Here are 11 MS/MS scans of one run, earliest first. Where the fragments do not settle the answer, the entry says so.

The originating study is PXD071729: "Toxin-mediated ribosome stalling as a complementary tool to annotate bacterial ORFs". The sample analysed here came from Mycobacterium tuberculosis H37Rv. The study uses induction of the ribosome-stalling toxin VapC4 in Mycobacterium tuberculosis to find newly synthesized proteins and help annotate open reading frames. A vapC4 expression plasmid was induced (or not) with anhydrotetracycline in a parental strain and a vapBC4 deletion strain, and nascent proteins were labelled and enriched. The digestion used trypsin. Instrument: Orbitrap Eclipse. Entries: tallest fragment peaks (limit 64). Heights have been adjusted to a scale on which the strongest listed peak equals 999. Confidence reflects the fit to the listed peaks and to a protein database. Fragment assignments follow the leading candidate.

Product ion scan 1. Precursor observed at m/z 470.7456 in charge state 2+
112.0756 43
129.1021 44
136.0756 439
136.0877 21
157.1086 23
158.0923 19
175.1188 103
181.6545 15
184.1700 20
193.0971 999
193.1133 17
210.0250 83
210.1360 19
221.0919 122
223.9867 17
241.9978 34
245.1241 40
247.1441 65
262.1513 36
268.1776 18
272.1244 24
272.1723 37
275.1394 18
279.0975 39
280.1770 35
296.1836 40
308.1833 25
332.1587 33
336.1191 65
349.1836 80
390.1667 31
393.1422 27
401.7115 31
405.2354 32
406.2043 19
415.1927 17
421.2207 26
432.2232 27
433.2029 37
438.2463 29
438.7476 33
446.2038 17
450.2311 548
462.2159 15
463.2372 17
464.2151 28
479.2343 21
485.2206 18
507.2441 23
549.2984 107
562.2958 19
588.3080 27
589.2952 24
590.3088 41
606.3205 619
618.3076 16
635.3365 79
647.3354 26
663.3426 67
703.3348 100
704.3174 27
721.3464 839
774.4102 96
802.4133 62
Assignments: no assignments
Proposed peptides: unassigned
Measured neutral mass: 939.477 Da
Several fragments fit a peptide of similar m/z: GYDGVTSSR, charge 2, m/z 471.22; its peaks: 175.1188 = y1, 221.0919 = b2, 262.1513 = y2, 336.1191 = b3, 349.1836 = y3, 393.1422 = b4, 450.2311 = y4, 549.2984 = y5, 606.3205 = y6, 721.3464 = y7

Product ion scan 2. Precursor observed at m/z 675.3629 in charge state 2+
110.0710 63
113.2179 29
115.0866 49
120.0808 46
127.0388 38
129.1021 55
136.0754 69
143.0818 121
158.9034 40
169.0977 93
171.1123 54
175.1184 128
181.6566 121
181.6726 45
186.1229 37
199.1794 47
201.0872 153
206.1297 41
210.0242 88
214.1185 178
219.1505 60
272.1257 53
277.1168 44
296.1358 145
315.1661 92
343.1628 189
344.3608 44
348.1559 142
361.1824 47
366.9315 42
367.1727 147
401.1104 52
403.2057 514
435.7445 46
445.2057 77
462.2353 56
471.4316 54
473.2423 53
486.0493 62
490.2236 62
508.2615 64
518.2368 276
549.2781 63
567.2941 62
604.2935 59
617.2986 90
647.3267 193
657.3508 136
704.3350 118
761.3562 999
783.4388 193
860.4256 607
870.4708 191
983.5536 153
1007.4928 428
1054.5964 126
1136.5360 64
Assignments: 783.4388 = y7, 870.4708 = y8, 983.5536 = y9, 367.1727 = b4, 296.1358 = b3, 175.1184 = y1, 1054.5964 = y10, 110.0710 = imm H, 549.2781 = b6-H2O, 567.2941 = b6, 473.2423 = y4-NH3, 435.7445 = y8^2+
Proposed peptides:
1. ASHALSPPVEVSR - fairly high, 90%
Matched intensity: 19% | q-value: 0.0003 | Measured neutral mass: 1348.711 Da | Order not shown by the fragments: A1-H3, P7-S12

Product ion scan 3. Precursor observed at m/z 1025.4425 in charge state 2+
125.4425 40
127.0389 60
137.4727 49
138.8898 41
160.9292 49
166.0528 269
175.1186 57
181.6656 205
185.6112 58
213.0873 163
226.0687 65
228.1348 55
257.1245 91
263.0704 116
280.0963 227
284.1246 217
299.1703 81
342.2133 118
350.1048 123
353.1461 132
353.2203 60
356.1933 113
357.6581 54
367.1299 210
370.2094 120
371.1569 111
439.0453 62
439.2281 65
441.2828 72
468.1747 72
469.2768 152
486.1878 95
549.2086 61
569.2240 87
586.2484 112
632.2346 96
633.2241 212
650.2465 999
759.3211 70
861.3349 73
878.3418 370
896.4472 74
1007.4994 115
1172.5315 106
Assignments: 650.2465 = y6, 878.3418 = y8, 166.0528 = y1, 280.0963 = y2, 284.1246 = int PDA, 633.2241 = y6-NH3, 367.1299 = y3, 213.0873 = int PD, 469.2768 = b6, 350.1048 = y3-NH3, 370.2094 = b5, 342.2133 = a5, 263.0704 = y2-NH3, 586.2484 = y6-CH4SO, 371.1569 = int PDAS, 1172.5315 = b13, 632.2346 = y6-H2O, 257.1245 = int GGAA, 299.1703 = b4, 896.4472 = b11-H2O, 441.2828 = a6, 228.1348 = b3
Proposed peptides:
1. LGGAAVGESATEEPMPDASNM[+15.9949] - fairly high, 90%
Matched intensity: 71% | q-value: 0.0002 | Measured neutral mass: 2048.870 Da | Order not shown by the fragments: L1-G3, G7-E13, P14-M15, P16-A18

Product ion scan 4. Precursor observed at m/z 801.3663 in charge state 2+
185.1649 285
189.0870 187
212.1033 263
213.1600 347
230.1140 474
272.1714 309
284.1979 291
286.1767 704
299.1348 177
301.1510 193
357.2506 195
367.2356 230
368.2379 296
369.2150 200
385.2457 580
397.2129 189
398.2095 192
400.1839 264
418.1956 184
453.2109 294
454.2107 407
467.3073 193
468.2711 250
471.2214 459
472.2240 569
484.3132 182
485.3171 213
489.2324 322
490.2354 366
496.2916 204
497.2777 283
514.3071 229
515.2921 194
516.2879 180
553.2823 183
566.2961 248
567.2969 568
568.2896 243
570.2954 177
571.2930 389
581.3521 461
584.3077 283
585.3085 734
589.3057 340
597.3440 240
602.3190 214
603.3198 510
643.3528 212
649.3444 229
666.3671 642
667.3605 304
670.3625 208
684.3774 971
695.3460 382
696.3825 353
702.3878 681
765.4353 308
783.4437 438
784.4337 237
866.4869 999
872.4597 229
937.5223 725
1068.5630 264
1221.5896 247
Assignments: 866.4869 = y8, 937.5223 = y9, 581.3521 = y5, 696.3825 = y6, 1068.5630 = y10, 468.2711 = y4, 189.0870 = b2
Proposed peptides:
1. TSDDDMAGLDLGHVR - fairly high, 90%
Matched intensity: 15% | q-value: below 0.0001 | Measured neutral mass: 1600.718 Da | Order not shown by the fragments: T1-S2, G8-L9, G12-R15
Probably co-isolated: VLPASFDTQGAGSVPR, charge 2, m/z 801.42; its peaks: 213.1600 = b2, 272.1714 = y2, 515.2921 = y5, 643.3528 = y7, 872.4597 = y9, 1221.5896 = y12

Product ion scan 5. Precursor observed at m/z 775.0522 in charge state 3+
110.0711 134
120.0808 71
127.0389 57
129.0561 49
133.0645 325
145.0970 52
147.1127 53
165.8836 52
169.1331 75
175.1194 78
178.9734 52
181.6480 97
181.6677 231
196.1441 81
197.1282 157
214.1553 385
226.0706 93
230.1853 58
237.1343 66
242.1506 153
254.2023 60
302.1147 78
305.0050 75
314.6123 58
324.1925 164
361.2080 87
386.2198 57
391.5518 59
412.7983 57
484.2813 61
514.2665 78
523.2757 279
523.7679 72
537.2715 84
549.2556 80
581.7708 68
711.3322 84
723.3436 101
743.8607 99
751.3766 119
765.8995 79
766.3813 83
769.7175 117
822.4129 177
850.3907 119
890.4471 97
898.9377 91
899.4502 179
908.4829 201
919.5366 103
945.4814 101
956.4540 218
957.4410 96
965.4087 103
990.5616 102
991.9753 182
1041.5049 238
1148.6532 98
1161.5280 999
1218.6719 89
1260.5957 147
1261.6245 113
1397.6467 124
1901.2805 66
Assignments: 1161.5280 = y11, 214.1553 = a2, 523.2757 = b11-H2O^2+, 1041.5049 = y21^2+, 956.4540 = y19^2+, 908.4829 = b10-H2O, 991.9753 = y20^2+, 324.1925 = b3-NH3, 197.1282 = int VP, 242.1506 = b2, 1260.5957 = y12, 110.0711 = imm H, 1397.6467 = y13, 850.3907 = y8, 965.4087 = y9, 898.9377 = y18^2+, 549.2556 = y5, 169.1331 = int VP-CO, 523.7679 = b11-NH3^2+, 237.1343 = int HV, 147.1127 = y1
Proposed peptides:
1. QIVADGGTAIHVPVDVSDEDSAK - high, 99%
Matched intensity: 50% | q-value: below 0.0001 | Measured neutral mass: 2322.135 Da | Order not shown by the fragments: Q1-I2, G6-I10, P13-V14, V16-D18, E19-A22

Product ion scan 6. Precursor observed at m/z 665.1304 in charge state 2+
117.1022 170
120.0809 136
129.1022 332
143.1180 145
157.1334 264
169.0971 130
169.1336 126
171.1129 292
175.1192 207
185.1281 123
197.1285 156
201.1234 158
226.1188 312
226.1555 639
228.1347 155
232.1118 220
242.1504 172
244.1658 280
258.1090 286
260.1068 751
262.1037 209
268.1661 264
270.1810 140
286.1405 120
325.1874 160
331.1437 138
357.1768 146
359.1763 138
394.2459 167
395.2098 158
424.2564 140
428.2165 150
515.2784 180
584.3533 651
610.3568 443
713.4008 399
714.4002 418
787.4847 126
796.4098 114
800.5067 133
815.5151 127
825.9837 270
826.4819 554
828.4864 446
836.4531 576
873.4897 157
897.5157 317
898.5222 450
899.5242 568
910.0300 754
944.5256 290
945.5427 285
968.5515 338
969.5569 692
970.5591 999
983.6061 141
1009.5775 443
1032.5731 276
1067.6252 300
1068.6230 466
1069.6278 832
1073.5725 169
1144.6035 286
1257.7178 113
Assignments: no assignments
Proposed peptides: unidentified
Measured neutral mass: 1328.246 Da
Several fragments fit a peptide of similar m/z: VC[+57.0215]VAALEPAAGLR, charge 2, m/z 663.86; its peaks: 175.1192 = y1, 260.1068 = b2, 359.1763 = b3, 584.3533 = y6, 826.4819 = y8, 897.5157 = y9, 968.5515 = y10, 1067.6252 = y11

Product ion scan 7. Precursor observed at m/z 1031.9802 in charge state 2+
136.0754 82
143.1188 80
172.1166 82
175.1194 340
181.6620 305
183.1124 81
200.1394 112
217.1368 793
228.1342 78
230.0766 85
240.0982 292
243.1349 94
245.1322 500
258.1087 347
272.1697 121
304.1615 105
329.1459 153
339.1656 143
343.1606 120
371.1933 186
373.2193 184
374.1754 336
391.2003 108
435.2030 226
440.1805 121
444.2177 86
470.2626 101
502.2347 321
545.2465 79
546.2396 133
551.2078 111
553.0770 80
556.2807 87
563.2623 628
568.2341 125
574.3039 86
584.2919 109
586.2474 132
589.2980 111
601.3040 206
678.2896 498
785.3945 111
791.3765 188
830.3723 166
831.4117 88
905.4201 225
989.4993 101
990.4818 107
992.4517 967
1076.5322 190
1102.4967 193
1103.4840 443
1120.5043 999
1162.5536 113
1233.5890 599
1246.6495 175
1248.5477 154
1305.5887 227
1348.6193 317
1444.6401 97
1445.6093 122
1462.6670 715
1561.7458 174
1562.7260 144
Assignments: 1120.5043 = y9, 992.4517 = y8, 217.1368 = a2, 1462.6670 = y12, 563.2623 = y4, 1233.5890 = y10, 245.1322 = b2, 678.2896 = y5, 1103.4840 = y9-NH3, 258.1087 = int EQ, 175.1194 = y1, 374.1754 = b3, 502.2347 = b4, 1348.6193 = y11, 240.0982 = int EQ-H2O, 435.2030 = y3, 905.4201 = y7, 601.3040 = b5, 1102.4967 = y9-H2O, 791.3765 = y6, 371.1933 = int LEQ, 1561.7458 = y13, 830.3723 = b7, 329.1459 = int VND, 546.2396 = y4-NH3, 343.1606 = int NDI, 200.1394 = int QV-CO, 304.1615 = y2, 470.2626 = int LEQV, 1444.6401 = y12-H2O, 243.1349 = int LE, 230.0766 = int ND, 545.2465 = y4-H2O, 228.1342 = int QV
Proposed peptides:
1. MLEQVNDIQSNIDQMER - high, 99%
Matched intensity: 74% | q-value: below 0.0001 | Measured neutral mass: 2061.946 Da | Order not shown by the fragments: M1-L2

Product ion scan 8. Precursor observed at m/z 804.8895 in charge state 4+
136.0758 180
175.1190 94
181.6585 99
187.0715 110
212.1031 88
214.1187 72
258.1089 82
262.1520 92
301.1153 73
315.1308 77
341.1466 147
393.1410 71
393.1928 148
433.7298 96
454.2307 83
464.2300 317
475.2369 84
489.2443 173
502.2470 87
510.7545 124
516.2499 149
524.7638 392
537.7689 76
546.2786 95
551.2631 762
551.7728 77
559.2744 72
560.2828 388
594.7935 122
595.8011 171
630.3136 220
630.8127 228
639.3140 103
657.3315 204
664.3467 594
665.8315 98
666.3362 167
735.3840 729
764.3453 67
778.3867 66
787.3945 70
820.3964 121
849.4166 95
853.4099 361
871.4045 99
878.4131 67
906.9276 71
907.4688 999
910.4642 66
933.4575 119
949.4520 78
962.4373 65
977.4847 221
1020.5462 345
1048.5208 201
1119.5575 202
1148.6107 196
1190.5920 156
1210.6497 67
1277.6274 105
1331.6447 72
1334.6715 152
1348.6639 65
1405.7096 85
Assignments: 907.4688 = y9, 551.2631 = y5, 735.3840 = y7, 664.3467 = b6, 524.7638 = b10^2+, 560.2828 = b11^2+, 853.4099 = y17^2+, 1020.5462 = y10, 464.2300 = y4, 630.8127 = b13-H2O^2+ 13C, 977.4847 = b9, 630.3136 = b13-H2O^2+, 1119.5575 = b11, 1048.5208 = b10, 1148.6107 = y11, 136.0758 = imm Y, 489.2443 = b9^2+, 595.8011 = b12^2+, 1190.5920 = b12, 1334.6715 = y13, 516.2499 = b10-NH3^2+, 393.1928 = y3, 187.0715 = int DA, 1277.6274 = b13, 639.3140 = b13^2+, 665.8315 = b14-H2O^2+, 849.4166 = b8, 175.1190 = y1, 262.1520 = y2, 1405.7096 = y14, 258.1089 = int EQ, 315.1308 = int NEA, 551.7728 = b11-NH3^2+, 301.1153 = int NDA, 214.1187 = b2, 1331.6447 = b14-NH3, 393.1410 = int YND, 787.3945 = y16-H2O^2+, 778.3867 = b7, 1348.6639 = b14
Proposed peptides:
1. VNEALHNAQAAASAYNDAAGEQLTAALSAMSR - high, 99%
Matched intensity: 79% | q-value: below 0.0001 | Measured neutral mass: 3215.529 Da | Order not shown by the fragments: V1-N2, E3-H6, N16-A18, G20-E21, T24-A25, A26-L27

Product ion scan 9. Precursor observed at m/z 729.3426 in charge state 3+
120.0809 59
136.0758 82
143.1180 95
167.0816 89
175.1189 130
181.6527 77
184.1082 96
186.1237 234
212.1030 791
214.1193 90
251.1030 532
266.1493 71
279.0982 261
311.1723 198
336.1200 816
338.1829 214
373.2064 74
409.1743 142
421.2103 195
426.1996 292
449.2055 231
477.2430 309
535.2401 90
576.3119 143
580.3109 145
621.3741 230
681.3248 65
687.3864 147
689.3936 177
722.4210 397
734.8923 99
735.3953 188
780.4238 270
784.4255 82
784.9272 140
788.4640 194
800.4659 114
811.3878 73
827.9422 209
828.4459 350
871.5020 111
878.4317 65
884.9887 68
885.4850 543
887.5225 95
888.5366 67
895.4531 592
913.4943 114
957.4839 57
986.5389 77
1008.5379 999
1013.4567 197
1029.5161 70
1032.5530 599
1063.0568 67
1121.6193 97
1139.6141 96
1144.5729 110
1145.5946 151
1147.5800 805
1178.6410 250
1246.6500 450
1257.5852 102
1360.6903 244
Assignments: 186.1237 = a2, 1013.4567 = y9, 1257.5852 = y11, 214.1193 = b2, 535.2401 = y5, 136.0758 = imm Y, 811.3878 = y7
Proposed peptides:
1. NVITNC[+57.0215]VQLMSDYIGDSEK - fairly high, 90%
Matched intensity: 6% | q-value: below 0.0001 | Measured neutral mass: 2185.006 Da | Order not shown by the fragments: N1-V2, I3-Q8, L9-M10, S11-D12, Y13-I14, G15-K19
Probably co-isolated: DYGIIDTVLEYR, charge 2, m/z 728.87; its peaks: 175.1189 = y1, 279.0982 = b2, 336.1200 = b3, 338.1829 = y2, 449.2055 = b4, 580.3109 = y4, 895.4531 = y7, 1008.5379 = y8

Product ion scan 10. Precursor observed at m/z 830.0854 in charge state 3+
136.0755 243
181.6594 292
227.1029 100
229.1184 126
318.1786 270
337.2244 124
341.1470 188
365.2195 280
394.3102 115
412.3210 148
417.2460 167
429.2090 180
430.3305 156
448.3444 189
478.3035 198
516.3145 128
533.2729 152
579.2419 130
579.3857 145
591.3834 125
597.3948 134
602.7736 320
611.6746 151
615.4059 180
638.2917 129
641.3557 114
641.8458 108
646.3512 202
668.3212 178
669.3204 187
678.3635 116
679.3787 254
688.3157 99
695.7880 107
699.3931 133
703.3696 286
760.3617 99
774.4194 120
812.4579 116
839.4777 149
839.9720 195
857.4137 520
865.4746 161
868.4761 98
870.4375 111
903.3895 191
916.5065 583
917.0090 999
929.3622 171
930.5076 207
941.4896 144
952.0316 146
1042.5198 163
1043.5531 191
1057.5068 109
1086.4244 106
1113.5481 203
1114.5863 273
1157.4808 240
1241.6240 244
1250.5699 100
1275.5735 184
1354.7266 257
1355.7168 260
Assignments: 703.3696 = y7, 930.5076 = y10, 646.3512 = y6, 1275.5735 = b12, 774.4194 = y8, 1057.5068 = b10
Proposed peptides:
1. GPLTDAEIEMM[+15.9949]AVALVGAGEAVATR - medium, 80%
2. GPLTDAEIEM[+15.9949]MAVALVGAGEAVATR - very low, 10%
Measured neutral mass: 2487.234 Da

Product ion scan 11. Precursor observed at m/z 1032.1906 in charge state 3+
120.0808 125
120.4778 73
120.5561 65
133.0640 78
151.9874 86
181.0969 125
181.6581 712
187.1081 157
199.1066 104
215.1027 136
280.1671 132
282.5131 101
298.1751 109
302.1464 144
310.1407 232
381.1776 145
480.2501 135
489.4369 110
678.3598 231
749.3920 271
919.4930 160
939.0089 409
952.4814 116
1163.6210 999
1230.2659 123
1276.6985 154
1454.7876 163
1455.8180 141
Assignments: no assignments
Proposed peptides: unknown
Measured neutral mass: 3093.550 Da